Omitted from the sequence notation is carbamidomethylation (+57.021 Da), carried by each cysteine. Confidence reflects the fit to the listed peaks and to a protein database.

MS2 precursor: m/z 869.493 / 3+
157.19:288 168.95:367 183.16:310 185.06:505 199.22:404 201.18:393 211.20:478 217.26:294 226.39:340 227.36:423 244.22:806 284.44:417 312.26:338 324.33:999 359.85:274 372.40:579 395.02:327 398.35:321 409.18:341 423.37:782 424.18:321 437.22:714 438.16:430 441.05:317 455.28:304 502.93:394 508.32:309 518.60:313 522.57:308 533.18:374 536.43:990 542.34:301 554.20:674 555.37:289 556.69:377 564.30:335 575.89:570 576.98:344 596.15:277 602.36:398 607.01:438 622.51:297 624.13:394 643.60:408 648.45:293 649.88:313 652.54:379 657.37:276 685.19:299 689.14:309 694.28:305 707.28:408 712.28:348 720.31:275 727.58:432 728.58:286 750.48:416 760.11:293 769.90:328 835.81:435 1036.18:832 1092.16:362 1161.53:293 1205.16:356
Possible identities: no reliable match
Measured neutral mass: 2605.457 Da

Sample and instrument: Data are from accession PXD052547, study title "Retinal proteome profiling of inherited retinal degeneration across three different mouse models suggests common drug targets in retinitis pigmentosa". Species sampled: Mus musculus. The study profiles the retinal proteome of three inherited retinal degeneration mouse models (rd10, RhoP23H/WT and Rpe65 knockout) against age- and sex-matched wild-type mice to find shared disease pathways and drug targets in retinitis pigmentosa. Cohorts were raised at two institutions and measured in three facilities with data-dependent or data-independent acquisition. The runs here are P23H heterozygous retinas from one data-dependent acquisition cohort. Conditions of this sample: material: retina; genotype: RhoP23H/WT heterozygous; health: retinitis pigmentosa model (autosomal dominant). The enzyme used for digestion was trypsin. Instrument: Orbitrap Fusion Lumos (fragmentation by HCD). Fragment m/z values are accurate only to about 0.5.